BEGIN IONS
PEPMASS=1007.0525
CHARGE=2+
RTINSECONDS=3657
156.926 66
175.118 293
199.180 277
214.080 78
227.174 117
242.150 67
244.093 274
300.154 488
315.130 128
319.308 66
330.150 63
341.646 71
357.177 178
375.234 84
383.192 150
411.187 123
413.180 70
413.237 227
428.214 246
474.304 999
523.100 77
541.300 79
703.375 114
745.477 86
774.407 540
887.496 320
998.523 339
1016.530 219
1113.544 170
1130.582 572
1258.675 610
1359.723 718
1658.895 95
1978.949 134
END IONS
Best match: ILQDALTKNEIANDVVTR, probability 99%
Calculated monoisotopic mass: 2012.0902 Da
Explained intensity: 85%
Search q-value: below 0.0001
Order not fixed by the main ion series: D4-A5, N13-D14, V16-T17
Explained peaks: y4 at 474.304, y12 at 1359.723, y11 at 1258.675, y10 at 1130.582, y7 at 774.407, int(DAL) at 300.154, precursor-NH3^2 at 998.523, y8 at 887.496, y1 at 175.118, a2 at 199.180, int(QD) at 244.093, int(LQDA) at 428.214, y9 at 1016.530, int(LQD) at 357.177, y10-NH3 at 1113.544, int(QDA) at 315.130, b2 at 227.174, y6 at 703.375, y15 at 1658.895, y3 at 375.234, b5 at 541.300, int(LQ) at 242.150

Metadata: Sample: Priestia megaterium NBRC 15308 = ATCC 14581. The sample: strain: NBRC 15308 (ATCC 14581). The digesting enzyme was trypsin. The spectra were recorded on Q Exactive.